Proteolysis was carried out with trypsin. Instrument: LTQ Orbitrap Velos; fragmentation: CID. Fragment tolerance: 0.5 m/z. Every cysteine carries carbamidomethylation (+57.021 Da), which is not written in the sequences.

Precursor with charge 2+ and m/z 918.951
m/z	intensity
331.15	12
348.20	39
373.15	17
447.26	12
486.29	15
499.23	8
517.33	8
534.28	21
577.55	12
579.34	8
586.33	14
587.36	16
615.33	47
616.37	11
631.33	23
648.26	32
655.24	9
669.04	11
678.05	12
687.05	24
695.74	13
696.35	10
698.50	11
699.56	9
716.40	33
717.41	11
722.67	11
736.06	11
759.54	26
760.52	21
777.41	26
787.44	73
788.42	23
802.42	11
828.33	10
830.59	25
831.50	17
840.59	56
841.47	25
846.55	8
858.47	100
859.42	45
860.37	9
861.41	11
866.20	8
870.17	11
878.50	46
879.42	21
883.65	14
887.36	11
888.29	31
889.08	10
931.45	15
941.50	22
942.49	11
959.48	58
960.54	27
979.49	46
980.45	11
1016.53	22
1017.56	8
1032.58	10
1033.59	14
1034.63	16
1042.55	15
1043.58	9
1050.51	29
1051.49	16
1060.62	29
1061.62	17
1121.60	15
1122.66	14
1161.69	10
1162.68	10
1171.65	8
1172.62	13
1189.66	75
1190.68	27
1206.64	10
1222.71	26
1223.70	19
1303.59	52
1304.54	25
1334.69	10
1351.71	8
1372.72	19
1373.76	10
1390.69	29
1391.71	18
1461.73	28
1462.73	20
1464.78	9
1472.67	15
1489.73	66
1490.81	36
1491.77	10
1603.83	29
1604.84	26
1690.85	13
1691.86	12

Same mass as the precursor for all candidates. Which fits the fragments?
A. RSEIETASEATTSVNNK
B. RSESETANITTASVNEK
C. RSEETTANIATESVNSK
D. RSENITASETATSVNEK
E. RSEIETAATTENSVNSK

Choice E, RSEIETAATTENSVNSK.

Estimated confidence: 99%
Annotated peaks: {"y3+": 348.20, "y4+": 447.26, "y5+": 534.28, "y6+": 648.26, "y7+": 777.41, "y8+": 878.50, "y9+": 979.49, "y10+": 1050.51, "y11+": 1121.60, "y12+": 1222.71, "y13+": 1351.71, "y14+": 1464.78, "b3+": 373.15, "b4+": 486.29, "b5+": 615.33, "b6+": 716.40, "b7+": 787.44, "b8+": 858.47, "b9+": 959.48, "b10+": 1060.62, "b11+": 1189.66, "b12+": 1303.59, "b13+": 1390.69, "b14+": 1489.73, "b15+": 1603.83, "b16+": 1690.85, "y3-NH3+": 331.15, "y5-NH3+": 517.33, "y6-NH3+": 631.33, "y8-NH3+": 861.41, "b9-H2O+": 941.50, "b10-H2O+": 1042.55, "b11-H2O+": 1171.65, "b11-NH3+": 1172.62, "b13-H2O+": 1372.72, "a5+": 587.36, "a10+ or y10-H2O+": 1032.58, "b5+ isotope": 616.37, "b6+ isotope": 717.41, "b7+ isotope": 788.42, "b8+ isotope": 859.42, "y8+ isotope": 879.42, "b9+ isotope": 960.54, "y9+ isotope": 980.45, "b10-H2O+ isotope": 1043.58, "y10+ isotope": 1051.49, "b10+ isotope": 1061.62, "b11+ isotope": 1190.68, "y12+ isotope": 1223.70, "b12+ isotope": 1304.54, "b13-H2O+ isotope": 1373.76, "b13+ isotope": 1391.71, "b14+ isotope": 1490.81, "b15+ isotope": 1604.84, "b16+ isotope": 1691.86}